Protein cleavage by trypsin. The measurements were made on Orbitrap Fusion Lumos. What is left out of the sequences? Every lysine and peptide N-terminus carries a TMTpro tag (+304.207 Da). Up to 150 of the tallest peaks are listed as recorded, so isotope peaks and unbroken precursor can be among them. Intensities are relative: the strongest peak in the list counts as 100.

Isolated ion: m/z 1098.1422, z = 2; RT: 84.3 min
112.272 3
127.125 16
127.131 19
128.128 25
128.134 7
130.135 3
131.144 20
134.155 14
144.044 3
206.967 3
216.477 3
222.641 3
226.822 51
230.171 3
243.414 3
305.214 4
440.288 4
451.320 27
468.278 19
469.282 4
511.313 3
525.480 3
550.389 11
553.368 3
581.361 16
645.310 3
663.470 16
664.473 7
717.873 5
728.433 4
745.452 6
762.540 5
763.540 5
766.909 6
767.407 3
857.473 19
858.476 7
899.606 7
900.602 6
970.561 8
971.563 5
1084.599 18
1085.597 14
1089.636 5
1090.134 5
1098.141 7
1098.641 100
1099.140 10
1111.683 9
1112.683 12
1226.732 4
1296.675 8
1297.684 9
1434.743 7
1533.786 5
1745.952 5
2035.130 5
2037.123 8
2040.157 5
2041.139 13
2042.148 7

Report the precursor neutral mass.
Taking the proton mass 1.00728 off the m/z and then multiplying by 2 gives 2194.270 Da.

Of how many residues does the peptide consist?
It has 13 residues.

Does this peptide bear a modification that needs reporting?
Modifications to report: none.

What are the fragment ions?
451.320 → y1+ +K
550.389 → y2+ +V
663.470 → y3+ +L
762.540 → y4+ +V
899.606 → y5+ +H
1111.683 → y7+ +PD
468.278 → b1+ +Y
581.361 → b2+ +I
728.433 → b3+ +F
857.473 → b4+ +E
970.561 → b5+ +L
1084.599 → b6+ +N
1296.675 → b8+ +PD
766.909 → b10++ +HV
440.288 → a1+
553.368 → a2+
1089.636 → precursor-NH3++
1098.141 → precursor++
305.214 → intact tag
127.125 → reporter ion
127.131 → reporter ion
128.128 → reporter ion
128.134 → reporter ion
130.135 → reporter ion
131.144 → reporter ion
134.155 → reporter ion
469.282 → b1+ M+1
664.473 → y3+ M+1
763.540 → y4+ M+1
767.407 → b10++ M+1
858.476 → b4+ M+1
900.602 → y5+ M+1
971.563 → b5+ M+1
1085.597 → b6+ M+1
1090.134 → precursor-NH3++ M+1
1112.683 → y7+ M+1
1297.684 → b8+ M+1

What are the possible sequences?
YIFELNPDHVLVK
Match confidence: high, 99%